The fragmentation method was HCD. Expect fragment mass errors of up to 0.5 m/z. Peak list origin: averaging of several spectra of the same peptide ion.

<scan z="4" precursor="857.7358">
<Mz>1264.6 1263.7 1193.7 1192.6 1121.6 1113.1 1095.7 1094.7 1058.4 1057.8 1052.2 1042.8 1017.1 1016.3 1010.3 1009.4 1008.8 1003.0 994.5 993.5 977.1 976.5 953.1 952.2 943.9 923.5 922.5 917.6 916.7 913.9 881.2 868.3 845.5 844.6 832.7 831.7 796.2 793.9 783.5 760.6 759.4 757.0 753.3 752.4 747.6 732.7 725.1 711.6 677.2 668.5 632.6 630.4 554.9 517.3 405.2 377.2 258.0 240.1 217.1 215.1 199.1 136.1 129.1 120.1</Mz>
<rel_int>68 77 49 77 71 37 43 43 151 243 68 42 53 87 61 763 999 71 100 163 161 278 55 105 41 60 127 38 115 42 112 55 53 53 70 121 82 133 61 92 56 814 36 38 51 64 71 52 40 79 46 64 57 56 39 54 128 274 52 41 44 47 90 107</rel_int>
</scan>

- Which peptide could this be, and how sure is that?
  GSIFPPFTSIRKISAHIAAAVAAKAYELGLATR
Certainty: 99%

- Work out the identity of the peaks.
  517.3 = y5, 630.4 = y6, 759.4 = y7, 922.5 = y8, 993.5 = y9, 1121.6 = y10, 1192.6 = y11, 1263.7 = y12, 1113.1 = y22^2, 1008.8 = y29^3, 1057.8 = y30^3, 258.0 = b3, 405.2 = b4, 240.1 = b3-H2O, 377.2 = a4, 976.5 = y9-NH3 or y28^3, 120.1 = Imm-F, 136.1 = Imm-Y, 923.5 = y8+i, 994.5 = y9+i, 1193.7 = y11+i, 1264.6 = y12+i